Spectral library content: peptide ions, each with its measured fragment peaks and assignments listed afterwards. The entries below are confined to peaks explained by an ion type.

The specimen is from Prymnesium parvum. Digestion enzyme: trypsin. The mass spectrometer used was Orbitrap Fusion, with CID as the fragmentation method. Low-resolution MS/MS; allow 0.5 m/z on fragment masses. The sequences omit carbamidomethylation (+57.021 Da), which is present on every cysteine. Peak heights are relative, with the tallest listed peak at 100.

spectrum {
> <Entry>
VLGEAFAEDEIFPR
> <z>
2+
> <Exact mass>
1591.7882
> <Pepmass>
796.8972
mass/charge	Abundance	Annotation
419.3	100	y3
272.2	67	y2
976.5	61	y8
381.2	44	b4-18
653.4	27	y11-18^2
1174.5	26	b11
532.4	24	y4
662.4	22	y11^2
905.6	22	y7
776.4	20	y6
}
Chance of being right: 0.99

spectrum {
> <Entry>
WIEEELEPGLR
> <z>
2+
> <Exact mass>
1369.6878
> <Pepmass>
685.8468
mass/charge	Abundance	Annotation
442.3	100	y4
1071.6	49	y9
571.4	46	y5
929.5	43	b7
272.2	20	a2
800.4	16	b6
942.5	12	y8
300.1	12	b2
676.8	10	precursor-18^2
813.5	10	y7
558.2	8	b4
429.3	5	b3
901.4	5	a7
670.3	5	b5-17
541.3	3	b4-17
425.4	3	y4-17
772.4	3	a6
911.5	3	b7-18
1053.5	3	y9-18
659.3	2	a5
}
Chance of being right: 0.99

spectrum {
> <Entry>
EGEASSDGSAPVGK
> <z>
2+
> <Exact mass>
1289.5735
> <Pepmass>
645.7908
mass/charge	Abundance	Annotation
400.3	100	y4
904.5	59	y10
471.4	50	y5
636.7	44	precursor-18^2
817.3	40	y9
873.3	36	b10-18
905.4	33	y10+i
891.4	31	b10
615.3	26	y7
369.2	25	b4-18
676.2	22	b7
1087.5	22	b12
204.1	21	y2
975.5	21	y11
298.1	20	b3-18
387.1	16	b4
976.6	16	y11+i
453.2	16	y5-18 or y10^2
401.3	16	y4+i
474.3	16	b5
}
Chance of being right: 0.99

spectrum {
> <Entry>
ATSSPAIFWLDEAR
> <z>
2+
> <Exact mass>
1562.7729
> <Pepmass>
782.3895
mass/charge	Abundance	Annotation
936.5	100	y7
1217.7	75	y10
789.4	55	y6
609.4	38	y10^2
603.4	30	y5
490.3	22	y4
1049.6	20	y8
773.4	20	precursor-18^2
628.4	19	b7
757.4	17	b8-18
696.3	12	y12^2
329.2	11	b4-18
687.4	10	y12-18^2
1120.6	9	y9
943.5	9	b9-18
1391.7	9	y12
961.5	8	b9
652.9	8	y11^2
1074.5	6	b10
375.1	6	y3
1056.6	6	b10-18
1304.7	6	y11
347.2	5	b4
1103.7	5	y9-17
515.3	4	b6
1189.6	4	b11
}
Chance of being right: 0.99

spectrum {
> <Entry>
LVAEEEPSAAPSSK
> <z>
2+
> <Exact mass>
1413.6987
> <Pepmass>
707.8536
mass/charge	Abundance	Annotation
744.4	100	y8
418.3	94	y4
997.5	63	b10
671.3	58	b6
1202.6	42	y12
745.3	33	y8+i
489.2	32	y5
873.4	31	y9
1002.5	26	y10
601.8	23	y12^2
1203.6	22	y12+i
998.6	21	b10+i
672.2	20	b6+i
419.3	15	y4+i
1003.4	14	y10+i
926.4	14	b9
542.2	13	b5
413.3	11	b4
213.1	11	b2
698.9	11	precursor-18^2
874.4	9	y9+i
524.3	9	b5-18
560.4	8	y6
927.5	7	b9+i
1131.4	7	y11
653.3	7	b6-18
979.5	7	b10-18
284.3	7	b3
}
Chance of being right: 0.99